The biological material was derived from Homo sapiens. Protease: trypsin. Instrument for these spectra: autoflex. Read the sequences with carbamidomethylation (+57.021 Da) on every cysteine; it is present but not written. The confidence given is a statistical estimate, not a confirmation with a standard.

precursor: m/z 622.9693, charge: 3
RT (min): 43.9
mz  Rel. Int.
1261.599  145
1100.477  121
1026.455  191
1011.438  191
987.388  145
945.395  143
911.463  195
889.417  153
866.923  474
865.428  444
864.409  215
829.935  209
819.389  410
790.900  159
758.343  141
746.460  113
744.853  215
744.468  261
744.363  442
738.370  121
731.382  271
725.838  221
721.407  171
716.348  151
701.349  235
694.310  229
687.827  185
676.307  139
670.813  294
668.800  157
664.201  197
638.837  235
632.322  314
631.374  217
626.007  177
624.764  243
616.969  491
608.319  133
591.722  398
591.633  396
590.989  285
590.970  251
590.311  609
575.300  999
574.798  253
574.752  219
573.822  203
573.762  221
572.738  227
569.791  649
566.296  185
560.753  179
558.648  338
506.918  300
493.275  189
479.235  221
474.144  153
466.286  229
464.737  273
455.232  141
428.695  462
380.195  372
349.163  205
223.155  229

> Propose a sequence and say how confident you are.
HLEINPDHS(+79.97)IIETLR
Confidence: very strong

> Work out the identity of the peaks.
- y5, 631.374
- y6 +I, 744.468
- y7 +S(+79.97), 911.463
- y11²⁺, 687.827
- y12²⁺ +I, 744.363
- y14²⁺ +LE, 865.428
- b3 +HLE, 380.195
- b4 +I, 493.275
- b7 +NPD, 819.389
- y9-NH3²⁺, 573.762
- y11-H3PO4²⁺, 638.837
- b10-H3PO4²⁺, 569.791
- a2, 223.155
- prec-H3PO4³⁺, 590.311
- prec-H2O³⁺, 616.969